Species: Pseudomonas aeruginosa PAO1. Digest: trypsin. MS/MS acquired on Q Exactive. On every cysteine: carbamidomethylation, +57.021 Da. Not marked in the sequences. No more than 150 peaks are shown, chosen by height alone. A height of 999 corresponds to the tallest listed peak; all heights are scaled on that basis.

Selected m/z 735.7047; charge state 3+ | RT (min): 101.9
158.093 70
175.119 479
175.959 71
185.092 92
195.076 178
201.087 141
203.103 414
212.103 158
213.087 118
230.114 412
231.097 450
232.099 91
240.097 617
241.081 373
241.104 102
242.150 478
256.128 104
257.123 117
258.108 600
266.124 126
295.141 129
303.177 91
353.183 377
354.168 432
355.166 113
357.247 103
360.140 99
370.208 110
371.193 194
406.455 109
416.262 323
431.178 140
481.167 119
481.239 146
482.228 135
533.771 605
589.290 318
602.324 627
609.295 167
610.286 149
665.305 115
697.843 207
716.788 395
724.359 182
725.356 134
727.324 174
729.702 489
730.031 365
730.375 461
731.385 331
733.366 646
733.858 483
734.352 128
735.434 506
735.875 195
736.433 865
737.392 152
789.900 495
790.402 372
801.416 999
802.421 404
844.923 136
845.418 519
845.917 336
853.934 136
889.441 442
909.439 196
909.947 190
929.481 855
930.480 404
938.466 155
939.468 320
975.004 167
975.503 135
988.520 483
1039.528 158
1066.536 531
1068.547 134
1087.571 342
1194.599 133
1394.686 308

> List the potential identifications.
QELQQLAAEQHQAQGELQR
How sure: confident
Next best: none

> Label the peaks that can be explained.
801.416 y_7
929.481 y_8
733.366 y_13^2
602.324 y_5
240.097 b_2-18
533.771 y_9^2
258.108 b_2
1066.536 y_9
845.418 y_15-17^2
789.900 y_14^2
729.702 p-18^3
175.119 y_1
242.150 int. LQ
730.375 y_6
354.168 b_3-17
230.114 a_2
802.421 y_7 isotope
930.480 y_8 isotope
353.183 b_3-18
241.081 b_2-17
790.402 y_14^2 isotope
730.031 p-18^3 isotope
845.917 y_15-17^2 isotope
731.385 y_6 isotope
416.262 y_3
589.290 y_10-17^2
1394.686 y_12
697.843 y_12^2
909.439 y_16-17^2
371.193 b_3
909.947 y_16-17^2 isotope
724.359 y_13-18^2
609.295 b_5-18
610.286 b_5-17
481.239 b_4-18
201.087 int. AE
853.934 y_15^2
844.923 y_15-18^2
482.228 b_4-17
1194.599 y_10
266.124 int. QH
257.123 int. QQ
370.208 int. LQQ
303.177 y_2
158.093 y_1-17